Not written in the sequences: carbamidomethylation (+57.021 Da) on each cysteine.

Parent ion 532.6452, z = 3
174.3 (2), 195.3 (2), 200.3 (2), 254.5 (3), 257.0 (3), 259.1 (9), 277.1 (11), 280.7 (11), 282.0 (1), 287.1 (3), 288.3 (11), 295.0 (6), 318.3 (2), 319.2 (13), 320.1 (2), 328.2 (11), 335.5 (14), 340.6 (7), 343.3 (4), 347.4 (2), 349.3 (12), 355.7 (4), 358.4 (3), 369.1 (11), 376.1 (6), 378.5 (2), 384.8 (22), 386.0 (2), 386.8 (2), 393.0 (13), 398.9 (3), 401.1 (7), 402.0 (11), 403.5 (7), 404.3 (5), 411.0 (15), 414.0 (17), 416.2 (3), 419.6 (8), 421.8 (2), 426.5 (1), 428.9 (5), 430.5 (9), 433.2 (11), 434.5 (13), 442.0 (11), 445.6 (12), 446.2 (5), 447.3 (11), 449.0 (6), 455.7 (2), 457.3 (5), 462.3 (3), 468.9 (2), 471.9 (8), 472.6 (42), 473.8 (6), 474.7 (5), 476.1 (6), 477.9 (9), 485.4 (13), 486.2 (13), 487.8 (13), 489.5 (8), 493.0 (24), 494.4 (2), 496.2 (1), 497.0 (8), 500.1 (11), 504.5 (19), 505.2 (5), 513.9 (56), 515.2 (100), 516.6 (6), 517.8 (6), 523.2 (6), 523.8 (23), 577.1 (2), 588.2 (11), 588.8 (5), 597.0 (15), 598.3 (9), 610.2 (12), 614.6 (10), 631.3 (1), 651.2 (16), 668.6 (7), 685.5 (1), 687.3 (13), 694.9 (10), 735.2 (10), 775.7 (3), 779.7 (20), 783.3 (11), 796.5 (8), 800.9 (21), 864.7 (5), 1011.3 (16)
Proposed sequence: RPDLDAKLVAEGIAK
Match probability: 95%
Chemical formula: C70H122N20O22 | Calculated monoisotopic mass: 1594.9043 Da | Error: +6.0 ppm | Cleavages seen: 5 of 14 | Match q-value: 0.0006 | Protein match: Small ribosomal subunit protein uS3 (rpsC, A0A2T5IP89) | Neutral mass: 1594.914 Da
Peak annotations: 259.1 y5(2+) | 369.1 b3 | 500.1 y10(2+) or y5-NH3 | 588.2 y6 | 614.6 y12(2+) | 651.2 b6-NH3 | 687.3 y7 | 796.5 b7

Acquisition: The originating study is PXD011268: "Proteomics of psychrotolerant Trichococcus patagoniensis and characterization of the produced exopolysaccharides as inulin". The sample comes from Trichococcus patagoniensis. The sample: strain: DSM 18806T; material: cells; treatment: growth at 30 °C; extract: French press lysate, in-gel tryptic digest; fraction: gel slice c. Proteins were proteolysed with trypsin. Precursors were fragmented using CID; instrument: LTQ Orbitrap. Low-resolution MS/MS; allow 0.5 m/z on fragment masses.